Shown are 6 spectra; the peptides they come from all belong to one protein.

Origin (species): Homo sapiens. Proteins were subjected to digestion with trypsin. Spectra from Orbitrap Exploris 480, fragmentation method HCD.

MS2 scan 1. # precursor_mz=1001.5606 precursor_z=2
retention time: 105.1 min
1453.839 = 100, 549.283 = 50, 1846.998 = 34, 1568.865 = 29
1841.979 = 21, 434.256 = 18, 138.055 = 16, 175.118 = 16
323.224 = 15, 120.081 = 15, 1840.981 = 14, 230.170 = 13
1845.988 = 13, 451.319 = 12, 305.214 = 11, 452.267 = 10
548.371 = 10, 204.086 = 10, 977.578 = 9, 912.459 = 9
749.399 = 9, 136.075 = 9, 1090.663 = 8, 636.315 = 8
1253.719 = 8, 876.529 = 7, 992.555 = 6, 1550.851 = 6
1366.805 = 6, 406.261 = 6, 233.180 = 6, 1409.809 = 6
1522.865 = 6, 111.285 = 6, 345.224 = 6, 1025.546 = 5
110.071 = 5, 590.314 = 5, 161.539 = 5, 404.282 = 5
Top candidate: [TMTpro]-EN[Deamidated]SLYLTAFTVIGIR 99%
Explained peaks: 1453.839 (y13); 549.283 (b2); 1568.865 (y14); 434.256 (b1); 175.118 (y1); 120.081 (imm F); 305.214 (tag ion); 977.578 (y9); 912.459 (b5); 749.399 (b4); 136.075 (imm Y); 1090.663 (y10); 636.315 (b3); 1253.719 (y11); 876.529 (y8); 992.555 (p-H2O++); 1550.851 (y14-H2O); 1366.805 (y12); 406.261 (a1); 345.224 (y3); 1025.546 (b6)

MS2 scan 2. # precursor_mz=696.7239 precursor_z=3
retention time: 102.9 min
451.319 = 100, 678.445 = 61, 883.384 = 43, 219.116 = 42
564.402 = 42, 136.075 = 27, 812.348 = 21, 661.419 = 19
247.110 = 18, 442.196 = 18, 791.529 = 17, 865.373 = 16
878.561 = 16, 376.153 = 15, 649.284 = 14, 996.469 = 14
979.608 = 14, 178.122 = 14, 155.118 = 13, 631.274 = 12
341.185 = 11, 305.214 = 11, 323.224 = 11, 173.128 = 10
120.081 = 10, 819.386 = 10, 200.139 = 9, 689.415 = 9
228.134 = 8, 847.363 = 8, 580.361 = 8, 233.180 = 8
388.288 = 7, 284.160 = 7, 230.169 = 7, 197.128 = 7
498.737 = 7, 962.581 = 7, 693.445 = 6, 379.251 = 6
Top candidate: M[Oxidation]VETTAYALLTSLNLK[TMTpro] 99%
Explained peaks: 451.319 (y1); 678.445 (y3); 883.384 (b8); 219.116 (a2); 564.402 (y2); 136.075 (imm Y); 812.348 (b7); 661.419 (y3-NH3); 247.110 (b2); 791.529 (y4); 865.373 (b8-H2O); 878.561 (y5); 376.153 (b3); 649.284 (b6); 996.469 (b9); 979.608 (y6); 631.274 (b6-H2O); 305.214 (tag ion); 819.386 (b8-CH4SO); 200.139 (LN-CO internal); 228.134 (LN internal); 962.581 (y6-NH3)

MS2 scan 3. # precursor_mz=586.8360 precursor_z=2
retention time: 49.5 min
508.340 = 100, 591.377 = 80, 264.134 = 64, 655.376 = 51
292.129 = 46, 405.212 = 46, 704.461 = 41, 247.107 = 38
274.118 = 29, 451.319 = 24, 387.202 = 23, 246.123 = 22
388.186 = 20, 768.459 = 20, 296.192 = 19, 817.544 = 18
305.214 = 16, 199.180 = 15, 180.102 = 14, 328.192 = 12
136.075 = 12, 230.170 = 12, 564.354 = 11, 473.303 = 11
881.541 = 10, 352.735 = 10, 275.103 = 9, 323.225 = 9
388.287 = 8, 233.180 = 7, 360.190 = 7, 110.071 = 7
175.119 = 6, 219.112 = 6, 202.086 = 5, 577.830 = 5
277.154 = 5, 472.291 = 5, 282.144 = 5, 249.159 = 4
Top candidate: QYLIM[Oxidation]GK[TMTpro] 99%
Explained peaks: 508.340 (y2); 591.377 (y3-CH4SO); 264.134 (a2); 655.376 (y3); 292.129 (b2); 405.212 (b3); 704.461 (y4-CH4SO); 274.118 (b2-H2O); 451.319 (y1); 387.202 (b3-H2O); 388.186 (b3-NH3); 768.459 (y4); 817.544 (y5-CH4SO); 305.214 (tag ion); 136.075 (imm Y); 881.541 (y5); 275.103 (b2-NH3); 577.830 (p-H2O++); 277.154 (YL internal); 249.159 (YL-CO internal)

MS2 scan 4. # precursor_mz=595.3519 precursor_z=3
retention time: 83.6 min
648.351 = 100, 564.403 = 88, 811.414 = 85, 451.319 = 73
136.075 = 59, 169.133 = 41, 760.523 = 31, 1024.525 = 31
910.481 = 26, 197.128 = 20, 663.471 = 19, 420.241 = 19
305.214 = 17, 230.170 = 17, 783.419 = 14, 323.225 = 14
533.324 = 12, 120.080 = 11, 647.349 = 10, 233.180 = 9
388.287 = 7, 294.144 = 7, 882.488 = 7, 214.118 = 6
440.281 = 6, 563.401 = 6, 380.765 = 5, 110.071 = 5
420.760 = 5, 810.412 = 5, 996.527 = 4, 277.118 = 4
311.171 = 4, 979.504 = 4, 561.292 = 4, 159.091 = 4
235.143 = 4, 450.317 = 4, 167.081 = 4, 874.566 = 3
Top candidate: [TMTpro]-DIN[Deamidated]YVNPVIK[TMTpro] 99%
Explained peaks: 648.351 (b3); 564.403 (y2); 811.414 (b4); 451.319 (y1); 136.075 (imm Y); 169.133 (PV-CO internal); 760.523 (y4); 1024.525 (b6); 910.481 (b5); 197.128 (PV internal); 663.471 (y3); 420.241 (b1); 305.214 (tag ion); 783.419 (a4); 533.324 (b2); 882.488 (a5); 214.118 (VN internal); 380.765 (y4++); 996.527 (a6); 311.171 (VNP internal); 874.566 (y5)

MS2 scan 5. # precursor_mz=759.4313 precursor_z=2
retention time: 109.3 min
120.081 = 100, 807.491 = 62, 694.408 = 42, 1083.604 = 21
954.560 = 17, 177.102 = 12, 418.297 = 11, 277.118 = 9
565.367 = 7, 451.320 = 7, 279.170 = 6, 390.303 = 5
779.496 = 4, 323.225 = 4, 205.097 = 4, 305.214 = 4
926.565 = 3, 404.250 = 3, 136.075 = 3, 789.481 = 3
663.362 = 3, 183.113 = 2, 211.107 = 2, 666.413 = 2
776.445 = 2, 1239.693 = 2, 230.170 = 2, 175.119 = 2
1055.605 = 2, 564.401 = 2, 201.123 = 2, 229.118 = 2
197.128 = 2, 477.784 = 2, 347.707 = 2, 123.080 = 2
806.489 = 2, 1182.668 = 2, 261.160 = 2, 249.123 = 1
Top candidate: [TMTpro]-IFELFEVGFL 99%
Explained peaks: 120.081 (imm F); 807.491 (b4); 694.408 (b3); 1083.604 (b6); 954.560 (b5); 177.102 (GF-CO internal); 418.297 (b1); 277.118 (FE internal); 565.367 (b2); 279.170 (y2); 390.303 (a1); 779.496 (a4); 205.097 (GF internal); 305.214 (tag ion); 926.565 (a5); 789.481 (b4-H2O); 211.107 (EV-H2O internal); 666.413 (a3); 1239.693 (b8); 1055.605 (a6); 201.123 (EV-CO internal); 229.118 (EV internal); 1182.668 (b7); 261.160 (y2-H2O); 249.123 (FE-CO internal)

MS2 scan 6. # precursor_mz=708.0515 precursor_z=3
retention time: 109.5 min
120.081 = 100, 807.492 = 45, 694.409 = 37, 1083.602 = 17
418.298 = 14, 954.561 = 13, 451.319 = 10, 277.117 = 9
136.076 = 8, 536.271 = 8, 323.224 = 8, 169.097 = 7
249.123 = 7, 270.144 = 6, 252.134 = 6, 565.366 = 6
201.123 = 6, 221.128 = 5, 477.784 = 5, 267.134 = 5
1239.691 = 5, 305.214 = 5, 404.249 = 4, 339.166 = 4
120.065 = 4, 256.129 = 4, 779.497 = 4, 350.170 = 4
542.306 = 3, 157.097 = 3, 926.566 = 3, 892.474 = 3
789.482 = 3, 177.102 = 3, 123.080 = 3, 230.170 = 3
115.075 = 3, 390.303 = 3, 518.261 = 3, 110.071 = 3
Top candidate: [TMTpro]-IFELFEVGFLSPATFT 99%
Explained peaks: 120.081 (imm F); 807.492 (b4); 694.409 (b3); 1083.602 (b6); 418.298 (b1); 954.561 (b5); 277.117 (FE internal); 536.271 (y5); 169.097 (PA internal); 249.123 (y2-H2O); 270.144 (PAT internal); 252.134 (PAT-H2O internal); 565.366 (b2); 201.123 (LS internal); 267.134 (y2); 1239.691 (b8); 305.214 (tag ion); 120.065 (y1); 256.129 (SPA internal); 779.497 (a4); 350.170 (y3-H2O); 157.097 (VG internal); 926.566 (a5); 789.482 (b4-H2O); 390.303 (a1); 518.261 (y5-H2O)

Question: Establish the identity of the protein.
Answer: Complement C5 (C5, P01031).